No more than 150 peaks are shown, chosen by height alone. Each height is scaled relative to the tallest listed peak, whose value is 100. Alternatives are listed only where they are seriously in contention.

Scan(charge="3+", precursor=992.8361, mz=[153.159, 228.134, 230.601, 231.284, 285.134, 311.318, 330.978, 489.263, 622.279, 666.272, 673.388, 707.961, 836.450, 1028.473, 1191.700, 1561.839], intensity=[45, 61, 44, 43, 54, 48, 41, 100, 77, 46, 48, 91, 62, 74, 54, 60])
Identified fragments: y5 at 489.263, y7 +AL at 673.388, y8 +Y at 836.450, b2 +FH at 285.134, b5 +FM(+15.99)S at 666.272, b9 at 1028.473, b11(2+) +QS at 622.279, internal VQ at 228.134
Matches:
* FHFM(+15.99)SPPPAQSMVQALELLYALGGLDK	90%
PTMs: oxidation on M4; Precursor error: -2.0 ppm; Residues whose order the peaks leave open: F1-H2, F3-S5, P6-A9, Q10-S11, M12-L19, A21-L22, G23-K27

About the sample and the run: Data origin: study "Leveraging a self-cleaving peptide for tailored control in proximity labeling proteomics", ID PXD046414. Organism of origin: Homo sapiens. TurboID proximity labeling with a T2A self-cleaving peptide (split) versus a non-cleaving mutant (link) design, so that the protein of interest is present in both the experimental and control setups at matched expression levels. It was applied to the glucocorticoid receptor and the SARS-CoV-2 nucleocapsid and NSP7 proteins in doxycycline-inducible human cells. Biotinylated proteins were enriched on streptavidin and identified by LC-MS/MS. The sample: material: cells; extract: streptavidin pull-down of biotinylated proteins. Protease: trypsin. The instrument in this experiment was Q Exactive HF. The software merged each recognised isotope cluster into one peak at charge 1.